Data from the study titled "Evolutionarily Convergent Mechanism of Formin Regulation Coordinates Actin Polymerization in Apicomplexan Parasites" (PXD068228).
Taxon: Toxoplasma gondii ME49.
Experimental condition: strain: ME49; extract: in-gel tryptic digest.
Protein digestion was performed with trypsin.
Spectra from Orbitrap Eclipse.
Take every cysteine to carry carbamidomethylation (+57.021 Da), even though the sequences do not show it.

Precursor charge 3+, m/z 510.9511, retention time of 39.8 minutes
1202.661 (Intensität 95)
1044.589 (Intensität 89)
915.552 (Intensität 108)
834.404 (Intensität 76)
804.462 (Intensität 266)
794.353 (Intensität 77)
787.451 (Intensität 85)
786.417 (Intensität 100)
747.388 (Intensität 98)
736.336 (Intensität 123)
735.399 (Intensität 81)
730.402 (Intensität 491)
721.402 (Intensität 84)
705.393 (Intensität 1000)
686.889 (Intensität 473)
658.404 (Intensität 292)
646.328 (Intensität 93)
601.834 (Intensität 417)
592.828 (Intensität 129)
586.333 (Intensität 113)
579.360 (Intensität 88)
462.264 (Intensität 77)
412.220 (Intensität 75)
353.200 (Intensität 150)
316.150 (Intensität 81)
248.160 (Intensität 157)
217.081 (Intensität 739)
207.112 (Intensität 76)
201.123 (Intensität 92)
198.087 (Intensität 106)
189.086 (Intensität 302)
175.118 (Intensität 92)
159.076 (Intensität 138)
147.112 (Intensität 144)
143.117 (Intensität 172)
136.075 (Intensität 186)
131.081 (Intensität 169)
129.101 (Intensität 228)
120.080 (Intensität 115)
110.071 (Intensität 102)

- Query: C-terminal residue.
  The residue is lysine (K).

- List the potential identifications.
  ASGIGTEKEPSLLTK, probability 0.99

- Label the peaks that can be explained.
  147.112 = y1, 248.160 = y2, 658.404 = y6, 787.451 = y7, 915.552 = y8, 1044.589 = y9, 1202.661 = y11, 601.834 = y11++, 686.889 = y13++, 730.402 = y14++, 159.076 = b2, 129.101 = y1-H2O, 592.828 = y11-H2O++, 721.402 = y14-H2O++, 198.087 = b3-H2O, 131.081 = a2

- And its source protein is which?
  Pre-mRNA-splicing factor CWC26, related protein (TGME49_264130, S8F8H1), residues 481 to 495.

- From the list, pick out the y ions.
  y1, y2, y6, y7, y8, y9, y11, y13 and y14.